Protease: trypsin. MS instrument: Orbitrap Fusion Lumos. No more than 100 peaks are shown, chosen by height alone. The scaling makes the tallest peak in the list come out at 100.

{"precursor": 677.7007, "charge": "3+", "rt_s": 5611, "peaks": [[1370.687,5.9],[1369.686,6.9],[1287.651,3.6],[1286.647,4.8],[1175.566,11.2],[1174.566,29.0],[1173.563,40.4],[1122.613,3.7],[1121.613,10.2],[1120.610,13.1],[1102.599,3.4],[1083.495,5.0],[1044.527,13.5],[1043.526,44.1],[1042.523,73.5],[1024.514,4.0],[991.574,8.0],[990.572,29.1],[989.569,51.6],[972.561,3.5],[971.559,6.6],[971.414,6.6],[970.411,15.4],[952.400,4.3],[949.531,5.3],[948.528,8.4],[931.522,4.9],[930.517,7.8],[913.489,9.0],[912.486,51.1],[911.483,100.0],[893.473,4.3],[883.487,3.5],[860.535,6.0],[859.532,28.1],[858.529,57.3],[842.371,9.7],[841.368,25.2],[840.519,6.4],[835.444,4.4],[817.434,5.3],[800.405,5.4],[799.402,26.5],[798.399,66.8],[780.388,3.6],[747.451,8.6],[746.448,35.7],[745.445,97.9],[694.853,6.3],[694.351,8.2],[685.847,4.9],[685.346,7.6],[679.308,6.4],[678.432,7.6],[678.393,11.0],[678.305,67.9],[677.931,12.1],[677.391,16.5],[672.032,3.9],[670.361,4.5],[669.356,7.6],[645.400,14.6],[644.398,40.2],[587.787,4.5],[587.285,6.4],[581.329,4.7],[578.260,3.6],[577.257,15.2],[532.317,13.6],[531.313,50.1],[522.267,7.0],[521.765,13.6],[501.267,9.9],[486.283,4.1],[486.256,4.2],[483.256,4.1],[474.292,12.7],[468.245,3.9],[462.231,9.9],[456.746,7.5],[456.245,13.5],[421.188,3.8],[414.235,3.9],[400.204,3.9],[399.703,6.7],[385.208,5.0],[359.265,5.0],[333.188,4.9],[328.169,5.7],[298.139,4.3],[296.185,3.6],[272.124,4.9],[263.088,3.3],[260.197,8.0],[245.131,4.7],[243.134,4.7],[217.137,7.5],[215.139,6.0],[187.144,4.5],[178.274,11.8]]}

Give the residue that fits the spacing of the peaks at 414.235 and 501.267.
A difference of 87.032 is observed; it matches serine (S), residue mass 87.032.

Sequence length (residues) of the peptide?
19 residues in total.

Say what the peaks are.
- 260.197: y2
- 359.265: y3
- 474.292: y4
- 531.313: y5
- 644.398: y6
- 745.445: y7
- 858.529: y8
- 989.569: y9
- 1120.610: y10
- 414.235: b4
- 501.267: b5
- 669.356: b7
- 798.399: b8
- 399.703: b8 2+
- 911.483: b9
- 456.245: b9 2+
- 1042.523: b10
- 521.765: b10 2+
- 1173.563: b11
- 587.285: b11 2+
- 1286.647: b12
- 694.351: b13 2+
- 840.519: y8-H2O
- 971.559: y9-H2O
- 486.283: y9-H2O 2+
- 1102.599: y10-H2O
- 483.256: b5-H2O
- 780.388: b8-H2O
- 893.473: b9-H2O
- 1024.514: b10-H2O
- 1369.686: b13-H2O
- 685.346: b13-H2O 2+
- 883.487: a9
- 187.144: int(LT-CO)
- 215.139: int(LT)
- 217.137: int(LM-CO)
- 243.134: int(EL)
- 245.131: int(LM)
- 263.088: int(MM)
- 272.124: int(GDV)
- 298.139: int(PAE)
- 385.208: int(IGDV)
- 400.204: b8 2+ iso1
- 456.746: b9 2+ iso1
- 522.267: b10 2+ iso1
- 532.317: y5 iso1
- 587.787: b11 2+ iso1
- 645.400: y6 iso1
- 670.361: b7 iso1
- 685.847: b13-H2O 2+ iso1
- 694.853: b13 2+ iso1
- 746.448: y7 iso1
- 747.451: y7 iso2
- 799.402: b8 iso1
- 800.405: b8 iso2
- 859.532: y8 iso1
- 860.535: y8 iso2
- 912.486: b9 iso1
- 913.489: b9 iso2
- 972.561: y9-H2O iso1
- 990.572: y9 iso1
- 991.574: y9 iso2
- 1043.526: b10 iso1
- 1044.527: b10 iso2
- 1121.613: y10 iso1
- 1122.613: y10 iso2
- 1174.566: b11 iso1
- 1175.566: b11 iso2
- 1287.651: b12 iso1
- 1370.687: b13-H2O iso1

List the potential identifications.
KGDLSPAELMMLTIGDVIK
Chance of being right: 0.99